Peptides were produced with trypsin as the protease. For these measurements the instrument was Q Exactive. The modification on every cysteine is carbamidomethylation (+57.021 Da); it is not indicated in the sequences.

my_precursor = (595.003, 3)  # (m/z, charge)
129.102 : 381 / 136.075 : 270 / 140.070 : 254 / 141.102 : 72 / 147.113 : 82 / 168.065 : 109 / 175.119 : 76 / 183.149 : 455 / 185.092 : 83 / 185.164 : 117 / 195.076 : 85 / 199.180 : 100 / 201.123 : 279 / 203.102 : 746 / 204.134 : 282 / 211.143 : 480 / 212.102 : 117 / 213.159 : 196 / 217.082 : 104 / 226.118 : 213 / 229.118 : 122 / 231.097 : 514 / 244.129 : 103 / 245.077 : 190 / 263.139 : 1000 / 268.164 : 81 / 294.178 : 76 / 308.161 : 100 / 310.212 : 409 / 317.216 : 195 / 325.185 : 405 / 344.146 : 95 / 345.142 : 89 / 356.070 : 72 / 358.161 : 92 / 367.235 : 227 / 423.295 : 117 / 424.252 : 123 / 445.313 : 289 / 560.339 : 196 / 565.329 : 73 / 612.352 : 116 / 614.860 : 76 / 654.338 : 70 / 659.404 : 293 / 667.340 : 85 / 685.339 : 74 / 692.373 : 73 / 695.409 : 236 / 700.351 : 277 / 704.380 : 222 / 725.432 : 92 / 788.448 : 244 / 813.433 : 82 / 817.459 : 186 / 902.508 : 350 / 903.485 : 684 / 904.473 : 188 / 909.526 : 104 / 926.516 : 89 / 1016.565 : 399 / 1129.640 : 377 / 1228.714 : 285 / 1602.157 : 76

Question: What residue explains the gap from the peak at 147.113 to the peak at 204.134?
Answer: gap=57.021; residue=glycine (G); residue mass=57.021

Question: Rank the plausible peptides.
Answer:
#1 TENPLVLIDEVDKIGK: highly likely

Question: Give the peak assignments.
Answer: y1-H2O (129.102); y1 (147.113); a2 (203.102); y2 (204.134); b2 (231.097); PLV internal (310.212); y3 (317.216); NPL internal (325.185); DEV internal (344.146); b3 (345.142); IDE internal (358.161); PLVL internal (423.295); NPLV internal (424.252); y4 (445.313); y5 (560.339); y10++ (565.329); y11++ (614.860); b6 (654.338); y6 (659.404); y7 (788.448); y8 (903.485); y9 (1016.565); y10 (1129.640); y11 (1228.714)